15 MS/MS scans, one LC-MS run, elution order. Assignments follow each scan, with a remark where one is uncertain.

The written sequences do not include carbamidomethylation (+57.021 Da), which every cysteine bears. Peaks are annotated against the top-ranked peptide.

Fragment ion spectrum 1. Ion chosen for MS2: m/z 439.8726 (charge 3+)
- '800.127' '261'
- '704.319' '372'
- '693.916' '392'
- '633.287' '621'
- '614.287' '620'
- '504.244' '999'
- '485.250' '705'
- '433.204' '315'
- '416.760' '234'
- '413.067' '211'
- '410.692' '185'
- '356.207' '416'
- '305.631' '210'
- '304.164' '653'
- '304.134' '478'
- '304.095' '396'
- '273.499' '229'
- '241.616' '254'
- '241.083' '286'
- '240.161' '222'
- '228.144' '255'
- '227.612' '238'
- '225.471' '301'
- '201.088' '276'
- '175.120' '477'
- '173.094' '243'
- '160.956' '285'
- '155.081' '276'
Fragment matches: 173.094 -> int EA-CO, 175.120 -> y1+, 201.088 -> int EA, 228.144 -> b2+, 304.164 -> y2+, 356.207 -> b3+, 433.204 -> y3+, 485.250 -> b4+, 504.244 -> y4+, 614.287 -> b5+, 633.287 -> y5+, 704.319 -> y6+
Top hit: RAQEEAEAEER, 99%
PTMs: none | Molecular formula: C51H84N18O23 | Cleavages seen: 9 of 10 | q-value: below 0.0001 | Order not shown by the fragments: R1-A2

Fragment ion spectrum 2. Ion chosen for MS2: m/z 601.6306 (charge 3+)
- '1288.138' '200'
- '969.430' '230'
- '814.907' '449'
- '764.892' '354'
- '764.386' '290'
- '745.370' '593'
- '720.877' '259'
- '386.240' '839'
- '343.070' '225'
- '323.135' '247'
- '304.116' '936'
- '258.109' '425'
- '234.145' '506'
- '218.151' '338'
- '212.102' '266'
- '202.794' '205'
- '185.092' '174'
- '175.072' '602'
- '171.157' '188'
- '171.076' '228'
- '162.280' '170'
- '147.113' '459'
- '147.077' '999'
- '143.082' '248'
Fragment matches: 143.082 -> int AA, 147.077 -> a2+, 147.113 -> y1+, 175.072 -> b2+, 218.151 -> y2+, 258.109 -> b3-H2O+, 386.240 -> y4+, 720.877 -> y13++, 745.370 -> y7+, 764.386 -> y14++, 764.892 -> y14++ iso1, 814.907 -> y15++
Top hit: SSTSTLESHKTEEPAAK, 90%
PTMs: none | Molecular formula: C74H123N21O31 | Cleavages seen: 7 of 16 | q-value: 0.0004 | Order not shown by the fragments: T5-K10, T11-E13, P14-A15

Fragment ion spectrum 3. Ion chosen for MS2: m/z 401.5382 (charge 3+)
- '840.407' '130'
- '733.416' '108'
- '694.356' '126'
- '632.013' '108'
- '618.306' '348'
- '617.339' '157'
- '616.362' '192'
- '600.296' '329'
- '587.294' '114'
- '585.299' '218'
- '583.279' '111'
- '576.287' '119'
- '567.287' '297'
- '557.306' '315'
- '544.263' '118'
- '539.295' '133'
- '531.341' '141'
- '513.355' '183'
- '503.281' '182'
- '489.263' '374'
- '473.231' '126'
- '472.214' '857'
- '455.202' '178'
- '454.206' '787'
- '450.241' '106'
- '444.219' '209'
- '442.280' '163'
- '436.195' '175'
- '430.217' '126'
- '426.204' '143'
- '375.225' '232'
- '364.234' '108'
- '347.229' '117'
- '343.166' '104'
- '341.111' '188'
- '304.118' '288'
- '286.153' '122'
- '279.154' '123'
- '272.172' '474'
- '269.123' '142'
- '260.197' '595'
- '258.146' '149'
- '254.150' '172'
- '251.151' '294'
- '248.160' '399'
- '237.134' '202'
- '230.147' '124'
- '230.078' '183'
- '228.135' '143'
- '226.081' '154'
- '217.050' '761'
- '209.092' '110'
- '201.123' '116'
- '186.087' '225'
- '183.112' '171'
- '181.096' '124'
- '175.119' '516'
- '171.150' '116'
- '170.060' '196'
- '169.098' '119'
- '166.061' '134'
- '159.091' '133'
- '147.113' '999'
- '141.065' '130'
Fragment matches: 147.113 -> y1+, 260.197 -> y2+, 269.123 -> b2-NH3+, 286.153 -> b2+, 375.225 -> y3+, 444.219 -> a4+, 454.206 -> b4-H2O+, 472.214 -> b4+, 489.263 -> y4+, 557.306 -> a5+, 567.287 -> b5-H2O+, 585.299 -> b5+, 600.296 -> y5-H2O+, 618.306 -> y5+
Top hit: EREGLENDLK, 99%
PTMs: none | Molecular formula: C49H83N15O20 | Cleavages seen: 7 of 9 | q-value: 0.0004 | Order not shown by the fragments: E1-R2, E3-G4

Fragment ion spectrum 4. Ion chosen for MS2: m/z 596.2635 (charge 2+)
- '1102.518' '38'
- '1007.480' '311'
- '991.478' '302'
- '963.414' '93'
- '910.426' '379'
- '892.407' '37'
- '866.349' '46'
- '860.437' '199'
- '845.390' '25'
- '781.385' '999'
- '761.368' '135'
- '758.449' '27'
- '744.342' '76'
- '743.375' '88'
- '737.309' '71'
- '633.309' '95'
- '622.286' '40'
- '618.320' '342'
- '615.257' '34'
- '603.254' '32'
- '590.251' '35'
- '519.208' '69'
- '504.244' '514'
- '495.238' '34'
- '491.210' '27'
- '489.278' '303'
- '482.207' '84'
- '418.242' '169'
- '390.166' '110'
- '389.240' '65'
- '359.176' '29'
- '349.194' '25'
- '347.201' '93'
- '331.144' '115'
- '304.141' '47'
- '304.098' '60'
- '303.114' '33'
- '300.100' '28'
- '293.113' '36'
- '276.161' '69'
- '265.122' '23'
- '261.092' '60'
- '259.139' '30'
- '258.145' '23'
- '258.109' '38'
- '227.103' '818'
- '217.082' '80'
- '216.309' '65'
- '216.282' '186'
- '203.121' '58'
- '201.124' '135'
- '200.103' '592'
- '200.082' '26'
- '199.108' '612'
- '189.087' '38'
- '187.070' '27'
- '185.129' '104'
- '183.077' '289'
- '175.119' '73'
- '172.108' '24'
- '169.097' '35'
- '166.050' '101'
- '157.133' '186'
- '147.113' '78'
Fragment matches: 147.113 -> y1+, 201.124 -> a2+, 349.194 -> y3+, 482.207 -> y9++, 622.286 -> y6+, 737.309 -> y7+, 866.349 -> y8+, 963.414 -> y9+
Top hit: DIPEDSADMAK, 90%
PTMs: none | Molecular formula: C48H78N12O21S | Cleavages seen: 6 of 10 | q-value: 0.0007 | Order not shown by the fragments: D1-I2, S6-D8, M9-A10
Apparently also in the isolation window: LAPEYEAAATR [z=2] - 175.119 -> y1+, 185.129 -> b2+, 347.201 -> y3+, 418.242 -> y4+, 489.278 -> y5+, 618.320 -> y6+, 781.385 -> y7+, 910.426 -> y8+, 1007.480 -> y9+

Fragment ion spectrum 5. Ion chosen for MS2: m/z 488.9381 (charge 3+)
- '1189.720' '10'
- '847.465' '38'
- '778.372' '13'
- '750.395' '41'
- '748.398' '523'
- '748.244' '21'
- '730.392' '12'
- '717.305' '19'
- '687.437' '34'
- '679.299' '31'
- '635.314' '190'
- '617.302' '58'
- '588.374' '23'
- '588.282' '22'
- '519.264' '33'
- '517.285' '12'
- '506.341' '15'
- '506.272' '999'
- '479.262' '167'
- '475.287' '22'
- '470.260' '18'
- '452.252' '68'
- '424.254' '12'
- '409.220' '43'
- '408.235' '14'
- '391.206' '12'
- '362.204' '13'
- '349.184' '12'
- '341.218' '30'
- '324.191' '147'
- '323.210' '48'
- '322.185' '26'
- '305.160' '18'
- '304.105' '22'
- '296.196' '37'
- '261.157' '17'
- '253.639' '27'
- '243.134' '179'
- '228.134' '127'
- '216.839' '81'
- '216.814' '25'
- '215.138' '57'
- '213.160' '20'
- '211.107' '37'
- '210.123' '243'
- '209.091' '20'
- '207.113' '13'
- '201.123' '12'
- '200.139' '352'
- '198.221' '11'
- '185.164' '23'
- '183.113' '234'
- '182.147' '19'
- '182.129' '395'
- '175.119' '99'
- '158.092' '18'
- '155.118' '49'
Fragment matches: 362.204 -> y3+, 391.206 -> b3+, 475.287 -> y4+, 519.264 -> b4+, 588.374 -> y5+, 679.299 -> b5+, 687.437 -> y6+, 778.372 -> b6+
Top hit: RAYQCVVLLQSK, 90%
PTMs: only the fixed ones | Molecular formula: C64H109N19O18S | Cleavages seen: 7 of 11 | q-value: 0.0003 | Order not shown by the fragments: R1-Y3, Q10-K12
Apparently also in the isolation window: QVLEPSFR [z=2] - 175.119 -> y1+, 228.134 -> b2+, 322.185 -> y2+, 341.218 -> b3+, 409.220 -> y3+, 470.260 -> b4+, 506.272 -> y4+, 635.314 -> y5+, 748.398 -> y6+, 847.465 -> y7+

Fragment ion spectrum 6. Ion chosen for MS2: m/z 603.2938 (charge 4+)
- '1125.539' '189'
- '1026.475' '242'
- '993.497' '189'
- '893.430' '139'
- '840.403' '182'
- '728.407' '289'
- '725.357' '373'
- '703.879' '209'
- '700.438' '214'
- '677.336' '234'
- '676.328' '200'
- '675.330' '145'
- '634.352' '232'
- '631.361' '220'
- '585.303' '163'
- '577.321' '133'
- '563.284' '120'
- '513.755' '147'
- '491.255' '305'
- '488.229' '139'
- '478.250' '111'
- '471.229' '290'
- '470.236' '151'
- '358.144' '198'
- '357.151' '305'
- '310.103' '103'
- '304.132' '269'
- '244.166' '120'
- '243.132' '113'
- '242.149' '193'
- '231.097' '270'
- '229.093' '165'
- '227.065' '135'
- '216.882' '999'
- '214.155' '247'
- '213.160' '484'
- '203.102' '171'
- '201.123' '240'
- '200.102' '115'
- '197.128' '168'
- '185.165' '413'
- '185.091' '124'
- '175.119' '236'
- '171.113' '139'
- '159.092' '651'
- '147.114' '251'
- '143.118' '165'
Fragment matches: 147.114 -> y1+, 159.092 -> imm(W), 229.093 -> b2+, 357.151 -> b3+, 470.236 -> b4+, 513.755 -> y8++, 563.284 -> y9++, 675.330 -> y11-NH3++, 677.336 -> y6+, 840.403 -> y7+, 1026.475 -> y8+, 1125.539 -> y9+
Top hit: NNQITTEDGAQIVWYHAANHK, 90%
PTMs: none | Molecular formula: C105H156N32O34 | Cleavages seen: 8 of 20 | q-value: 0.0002 | Order not shown by the fragments: T5-I12, H16-H20

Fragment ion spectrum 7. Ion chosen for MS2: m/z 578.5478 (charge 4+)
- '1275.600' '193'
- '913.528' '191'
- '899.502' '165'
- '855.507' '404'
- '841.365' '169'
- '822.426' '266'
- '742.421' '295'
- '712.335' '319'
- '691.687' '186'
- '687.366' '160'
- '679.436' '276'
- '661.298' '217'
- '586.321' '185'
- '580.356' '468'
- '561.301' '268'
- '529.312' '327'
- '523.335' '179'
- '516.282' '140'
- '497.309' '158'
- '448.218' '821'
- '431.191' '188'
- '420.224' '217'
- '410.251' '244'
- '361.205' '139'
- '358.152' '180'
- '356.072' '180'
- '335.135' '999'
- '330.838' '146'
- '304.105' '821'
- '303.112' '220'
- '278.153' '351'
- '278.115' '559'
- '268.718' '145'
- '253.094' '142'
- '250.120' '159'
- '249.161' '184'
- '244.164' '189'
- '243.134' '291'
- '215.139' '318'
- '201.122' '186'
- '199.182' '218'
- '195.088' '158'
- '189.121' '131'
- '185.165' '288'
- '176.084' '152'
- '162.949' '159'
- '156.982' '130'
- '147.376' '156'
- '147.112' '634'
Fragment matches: 147.112 -> y1+, 278.153 -> y2+, 358.152 -> int YGH, 410.251 -> b4+, 523.335 -> b5+, 580.356 -> b6+, 712.335 -> y6+, 899.502 -> b9+, 1275.600 -> y11+
Top hit: RPVGIGVYGHPSHLESAFEMK, 99%
PTMs: none | Molecular formula: C104H159N29O29S | Cleavages seen: 8 of 20 | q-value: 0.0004 | Order not shown by the fragments: R1-G4, V7-G9, P11-E15, S16-E19

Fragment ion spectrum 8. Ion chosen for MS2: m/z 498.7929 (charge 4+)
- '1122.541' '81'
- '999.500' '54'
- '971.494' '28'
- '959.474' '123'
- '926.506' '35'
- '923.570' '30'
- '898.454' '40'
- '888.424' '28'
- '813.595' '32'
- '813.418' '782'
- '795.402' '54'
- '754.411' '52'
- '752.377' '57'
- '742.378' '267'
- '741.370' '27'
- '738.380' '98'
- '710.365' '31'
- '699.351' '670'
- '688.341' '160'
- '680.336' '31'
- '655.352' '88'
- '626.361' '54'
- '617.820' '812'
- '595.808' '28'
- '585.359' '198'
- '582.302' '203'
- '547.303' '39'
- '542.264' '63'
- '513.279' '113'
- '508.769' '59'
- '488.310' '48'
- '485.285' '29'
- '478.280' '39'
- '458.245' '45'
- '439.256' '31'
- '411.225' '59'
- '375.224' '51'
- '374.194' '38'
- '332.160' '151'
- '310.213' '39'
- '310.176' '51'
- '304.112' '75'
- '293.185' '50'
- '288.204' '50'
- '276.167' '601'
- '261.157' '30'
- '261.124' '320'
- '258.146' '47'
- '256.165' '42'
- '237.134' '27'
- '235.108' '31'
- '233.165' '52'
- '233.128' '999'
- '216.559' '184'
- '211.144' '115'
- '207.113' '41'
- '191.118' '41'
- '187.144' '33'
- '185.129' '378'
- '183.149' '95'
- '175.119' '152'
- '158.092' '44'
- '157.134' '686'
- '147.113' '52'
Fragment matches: 147.113 -> y1+, 258.146 -> y2-H2O+, 293.185 -> y5++, 375.224 -> y3+, 485.285 -> a4+, 488.310 -> y4+, 513.279 -> b4+, 585.359 -> y5+, 626.361 -> b5+, 754.411 -> b6+
Top hit: LRNELQTDKPIVPLVEK, 90%
PTMs: none | Molecular formula: C89H154N24O27 | Cleavages seen: 7 of 16 | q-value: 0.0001 | Order not shown by the fragments: L1-E4, T7-V12, V15-E16

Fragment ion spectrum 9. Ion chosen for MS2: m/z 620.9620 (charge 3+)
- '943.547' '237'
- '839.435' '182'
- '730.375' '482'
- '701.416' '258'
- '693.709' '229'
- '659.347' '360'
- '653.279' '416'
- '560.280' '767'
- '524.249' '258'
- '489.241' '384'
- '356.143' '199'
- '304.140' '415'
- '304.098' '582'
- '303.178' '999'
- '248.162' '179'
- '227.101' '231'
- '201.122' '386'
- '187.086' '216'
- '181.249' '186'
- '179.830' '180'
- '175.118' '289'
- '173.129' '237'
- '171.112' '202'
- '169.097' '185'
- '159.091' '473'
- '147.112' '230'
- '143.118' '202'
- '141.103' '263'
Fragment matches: 143.118 -> int AV-CO, 159.091 -> imm(W), 171.112 -> int AV, 173.129 -> a2+, 175.118 -> y1+, 201.122 -> b2+, 303.178 -> y2+, 489.241 -> y4+, 560.280 -> y5+, 659.347 -> y6+, 730.375 -> y7+
Top hit: LSDATEEGAWAAVAADQR, 90%
PTMs: none | Molecular formula: C78H121N23O30 | Cleavages seen: 7 of 17 | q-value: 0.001 | Order not shown by the fragments: L1-S2, D3-A11, A15-D16

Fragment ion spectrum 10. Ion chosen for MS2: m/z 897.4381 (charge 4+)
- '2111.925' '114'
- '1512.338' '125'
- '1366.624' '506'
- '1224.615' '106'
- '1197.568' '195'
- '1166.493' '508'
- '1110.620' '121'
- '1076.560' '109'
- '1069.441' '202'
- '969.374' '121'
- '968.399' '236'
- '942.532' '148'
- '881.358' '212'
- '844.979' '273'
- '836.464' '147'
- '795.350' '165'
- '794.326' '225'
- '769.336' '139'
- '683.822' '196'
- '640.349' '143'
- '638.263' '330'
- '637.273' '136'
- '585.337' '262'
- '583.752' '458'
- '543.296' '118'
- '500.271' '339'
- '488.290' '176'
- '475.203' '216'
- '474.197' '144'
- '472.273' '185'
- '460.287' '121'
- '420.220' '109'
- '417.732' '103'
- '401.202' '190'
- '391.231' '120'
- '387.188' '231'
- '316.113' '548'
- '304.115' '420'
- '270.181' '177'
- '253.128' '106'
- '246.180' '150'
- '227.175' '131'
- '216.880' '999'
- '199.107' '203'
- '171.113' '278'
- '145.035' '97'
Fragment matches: 387.188 -> b4+, 391.231 -> int PPPV, 420.220 -> y4+, 488.290 -> int PPPPV, 500.271 -> b5+, 543.296 -> int PPPPPG, 583.752 -> y12++, 585.337 -> int PPPPPV, 794.326 -> y8+, 881.358 -> y9+, 968.399 -> y10+, 1069.441 -> y11+, 1166.493 -> y12+, 1197.568 -> b14+
Top hit: ELSGLPSGPSAGSGPPPPPPGPPPPPVPTSSGSDDSASR, 60%

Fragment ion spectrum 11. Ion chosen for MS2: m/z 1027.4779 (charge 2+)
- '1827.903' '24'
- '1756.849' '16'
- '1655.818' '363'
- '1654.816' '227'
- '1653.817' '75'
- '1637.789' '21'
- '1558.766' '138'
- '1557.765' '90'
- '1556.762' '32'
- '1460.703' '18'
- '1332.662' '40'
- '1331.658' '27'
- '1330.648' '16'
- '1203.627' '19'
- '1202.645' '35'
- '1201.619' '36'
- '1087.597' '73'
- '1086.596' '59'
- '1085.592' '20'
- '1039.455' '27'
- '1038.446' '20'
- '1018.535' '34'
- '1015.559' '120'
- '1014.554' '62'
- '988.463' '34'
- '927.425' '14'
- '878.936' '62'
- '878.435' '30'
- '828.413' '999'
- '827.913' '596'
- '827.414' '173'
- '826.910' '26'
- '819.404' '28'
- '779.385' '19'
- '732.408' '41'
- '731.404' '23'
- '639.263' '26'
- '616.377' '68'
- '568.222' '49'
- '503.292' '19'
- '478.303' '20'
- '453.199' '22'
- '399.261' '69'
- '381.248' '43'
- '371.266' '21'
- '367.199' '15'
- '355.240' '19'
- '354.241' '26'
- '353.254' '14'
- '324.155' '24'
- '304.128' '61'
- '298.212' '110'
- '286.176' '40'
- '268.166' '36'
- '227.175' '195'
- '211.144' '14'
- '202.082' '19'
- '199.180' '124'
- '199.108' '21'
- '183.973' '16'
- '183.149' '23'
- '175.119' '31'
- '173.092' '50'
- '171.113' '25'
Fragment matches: 202.082 -> b2+, 779.385 -> b14-NH3++, 1332.662 -> b12+, 1556.762 -> b14-H2O+, 1557.765 -> b14-NH3+, 1558.766 -> b14-NH3+ iso1
Top hit: NSPNELEVHAIQLENSEM, 60%
Apparently also in the isolation window: ILATPPEEDAPSVDITNIR [z=2] - 175.119 -> y1+, 227.175 -> b2+, 298.212 -> b3+, 399.261 -> b4+, 503.292 -> y4+, 616.377 -> y5+, 731.404 -> y6+, 1014.554 -> y9+, 1085.592 -> y10+

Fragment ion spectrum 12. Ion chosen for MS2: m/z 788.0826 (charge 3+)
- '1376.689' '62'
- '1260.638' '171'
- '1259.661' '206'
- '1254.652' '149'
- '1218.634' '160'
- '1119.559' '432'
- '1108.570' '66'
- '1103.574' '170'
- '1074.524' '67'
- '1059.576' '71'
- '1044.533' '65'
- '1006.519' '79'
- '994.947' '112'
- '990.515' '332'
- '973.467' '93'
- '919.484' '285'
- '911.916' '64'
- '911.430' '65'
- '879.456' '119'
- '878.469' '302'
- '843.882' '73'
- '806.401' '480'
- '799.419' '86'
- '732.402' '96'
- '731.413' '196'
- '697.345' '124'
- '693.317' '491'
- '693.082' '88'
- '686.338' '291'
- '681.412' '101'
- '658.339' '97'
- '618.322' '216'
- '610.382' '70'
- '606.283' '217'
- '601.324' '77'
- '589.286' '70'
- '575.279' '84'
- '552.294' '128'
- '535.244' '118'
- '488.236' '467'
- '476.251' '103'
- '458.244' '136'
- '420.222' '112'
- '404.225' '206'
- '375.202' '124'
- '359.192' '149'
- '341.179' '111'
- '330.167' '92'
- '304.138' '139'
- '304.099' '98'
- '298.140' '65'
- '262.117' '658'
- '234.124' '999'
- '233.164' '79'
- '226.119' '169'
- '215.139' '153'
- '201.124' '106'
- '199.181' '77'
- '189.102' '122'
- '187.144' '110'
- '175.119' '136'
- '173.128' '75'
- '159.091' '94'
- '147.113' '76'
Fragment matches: 159.091 -> imm(W), 175.119 -> y1+, 404.225 -> y4+, 552.294 -> y10++, 618.322 -> y6+, 731.413 -> y7+, 878.469 -> y8+, 1006.519 -> y9+, 1103.574 -> y10+, 1259.661 -> b10+
Top hit: WKRPTELFSNPQFIVDGATR, 90%
PTMs: none | Molecular formula: C108H164N30O30 | Cleavages seen: 7 of 19 | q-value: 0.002 | Order not shown by the fragments: W1-N10, V15-D16, G17-T19

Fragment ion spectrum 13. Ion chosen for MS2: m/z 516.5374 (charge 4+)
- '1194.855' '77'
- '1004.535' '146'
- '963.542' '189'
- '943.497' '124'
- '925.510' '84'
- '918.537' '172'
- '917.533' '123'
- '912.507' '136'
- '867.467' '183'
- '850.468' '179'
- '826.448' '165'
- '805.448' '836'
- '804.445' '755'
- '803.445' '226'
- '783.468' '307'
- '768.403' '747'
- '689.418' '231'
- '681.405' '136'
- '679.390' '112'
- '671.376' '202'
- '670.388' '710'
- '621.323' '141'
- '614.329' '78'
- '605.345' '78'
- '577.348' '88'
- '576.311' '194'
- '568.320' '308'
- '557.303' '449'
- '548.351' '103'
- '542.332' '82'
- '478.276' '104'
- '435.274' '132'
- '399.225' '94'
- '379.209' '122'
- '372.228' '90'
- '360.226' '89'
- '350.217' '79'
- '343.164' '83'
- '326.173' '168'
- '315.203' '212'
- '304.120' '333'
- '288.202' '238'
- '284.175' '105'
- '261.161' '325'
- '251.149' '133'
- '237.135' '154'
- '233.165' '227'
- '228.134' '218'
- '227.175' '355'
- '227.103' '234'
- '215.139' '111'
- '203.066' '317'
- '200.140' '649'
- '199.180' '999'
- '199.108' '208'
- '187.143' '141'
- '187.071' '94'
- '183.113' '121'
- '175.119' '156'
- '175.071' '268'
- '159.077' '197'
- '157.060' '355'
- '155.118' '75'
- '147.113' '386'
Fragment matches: 147.113 -> y1+, 187.143 -> a2+, 200.140 -> y2-H2O+, 215.139 -> b2+, 315.203 -> y3+, 326.173 -> int PEV, 542.332 -> y5+, 557.303 -> b5+, 576.311 -> y10++, 670.388 -> b6+, 679.390 -> y6+, 783.468 -> b7+, 826.448 -> y7+, 912.507 -> b8+, 925.510 -> y8+
Top hit: TLRADLLEPEVFHLNPAK, 99%
PTMs: none | Molecular formula: C94H151N25O27 | Cleavages seen: 11 of 17 | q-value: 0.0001 | Order not shown by the fragments: T1-L2, R3-D5, P9-E10, L14-N15, P16-A17

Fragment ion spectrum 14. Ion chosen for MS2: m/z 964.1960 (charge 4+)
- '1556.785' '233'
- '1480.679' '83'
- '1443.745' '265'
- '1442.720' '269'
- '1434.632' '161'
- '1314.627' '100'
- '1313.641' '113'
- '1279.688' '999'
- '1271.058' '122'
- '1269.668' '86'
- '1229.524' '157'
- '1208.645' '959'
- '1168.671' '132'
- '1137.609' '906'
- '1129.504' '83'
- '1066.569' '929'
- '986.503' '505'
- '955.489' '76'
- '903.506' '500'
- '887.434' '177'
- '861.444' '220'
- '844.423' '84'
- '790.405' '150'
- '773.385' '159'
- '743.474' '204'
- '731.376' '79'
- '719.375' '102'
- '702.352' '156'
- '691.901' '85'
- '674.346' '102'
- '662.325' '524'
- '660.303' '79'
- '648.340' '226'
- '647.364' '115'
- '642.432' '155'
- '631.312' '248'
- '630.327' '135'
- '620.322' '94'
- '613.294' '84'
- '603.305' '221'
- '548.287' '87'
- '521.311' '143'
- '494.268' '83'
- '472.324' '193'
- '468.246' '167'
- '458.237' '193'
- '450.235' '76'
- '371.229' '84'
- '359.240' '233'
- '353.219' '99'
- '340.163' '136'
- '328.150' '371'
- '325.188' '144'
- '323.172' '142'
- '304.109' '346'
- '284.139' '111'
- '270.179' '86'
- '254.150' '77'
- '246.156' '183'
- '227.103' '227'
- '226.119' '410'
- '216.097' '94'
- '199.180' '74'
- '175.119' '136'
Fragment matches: 340.163 -> b3+, 521.311 -> y4+, 662.325 -> b6+, 887.434 -> b8+, 986.503 -> b9+, 1129.504 -> y20++, 1229.524 -> y10+, 1271.058 -> y22++, 1313.641 -> b12+, 1434.632 -> y25++
Top hit: NPQPPQPQVPETPWADEGGSVYHLSDEDFDQFVK, 60%
Apparently also in the isolation window: VGLTNYAAAYCTGLLLAR [z=2] - 175.119 -> y1+, 246.156 -> y2+, 270.179 -> b3+, 359.240 -> y3+, 371.229 -> b4+, 472.324 -> y4+, 642.432 -> y6+, 719.375 -> b7+, 743.474 -> y7+, 790.405 -> b8+, 861.444 -> b9+, 903.506 -> y8+, 1066.569 -> y9+, 1137.609 -> y10+, 1208.645 -> y11+, 1279.688 -> y12+, 1556.785 -> y14+

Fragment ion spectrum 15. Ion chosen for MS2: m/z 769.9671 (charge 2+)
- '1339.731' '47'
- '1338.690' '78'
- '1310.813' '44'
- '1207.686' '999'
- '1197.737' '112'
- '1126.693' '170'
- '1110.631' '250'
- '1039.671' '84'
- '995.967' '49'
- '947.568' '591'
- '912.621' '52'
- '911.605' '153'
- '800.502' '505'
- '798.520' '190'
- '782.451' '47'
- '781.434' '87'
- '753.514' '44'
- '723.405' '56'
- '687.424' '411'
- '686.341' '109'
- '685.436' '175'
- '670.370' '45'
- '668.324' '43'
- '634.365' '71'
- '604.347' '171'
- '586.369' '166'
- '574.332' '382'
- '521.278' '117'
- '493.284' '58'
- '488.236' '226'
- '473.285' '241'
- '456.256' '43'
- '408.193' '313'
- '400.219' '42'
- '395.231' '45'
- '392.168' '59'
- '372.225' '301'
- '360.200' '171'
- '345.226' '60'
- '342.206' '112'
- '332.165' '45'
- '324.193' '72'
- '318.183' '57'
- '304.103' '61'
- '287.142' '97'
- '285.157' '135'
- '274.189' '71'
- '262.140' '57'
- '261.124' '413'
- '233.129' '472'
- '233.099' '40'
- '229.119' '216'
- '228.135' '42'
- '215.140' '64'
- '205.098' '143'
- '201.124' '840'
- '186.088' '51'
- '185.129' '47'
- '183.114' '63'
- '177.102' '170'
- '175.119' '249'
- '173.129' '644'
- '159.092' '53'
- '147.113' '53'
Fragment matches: 175.119 -> y1+, 201.124 -> a2+, 229.119 -> b2+, 324.193 -> b3-H2O+, 342.206 -> b3+, 360.200 -> y3+, 395.231 -> b4-H2O+, 400.219 -> int LASQ, 456.256 -> y4-NH3+, 473.285 -> y4+, 586.369 -> y5+, 685.436 -> y6+, 723.405 -> b7-H2O+, 798.520 -> y7+, 911.605 -> y8+, 1039.671 -> y9+, 1126.693 -> y10+, 1197.737 -> y11+, 1310.813 -> y12+
Top hit: EVLASQLLVLIGQR, 99%
PTMs: none | Molecular formula: C69H123N19O20 | Cleavages seen: 11 of 13 | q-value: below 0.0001 | Order not shown by the fragments: E1-V2, G12-Q13

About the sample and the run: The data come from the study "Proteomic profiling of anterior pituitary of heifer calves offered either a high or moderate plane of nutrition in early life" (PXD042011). Sample source (organism): Bos taurus. The sample: material: anterior pituitary; treatment: high plane of nutrition; time: 21 weeks of age. Proteins were cut into peptides with trypsin. Recorded with HCD fragmentation (instrument: Q Exactive HF).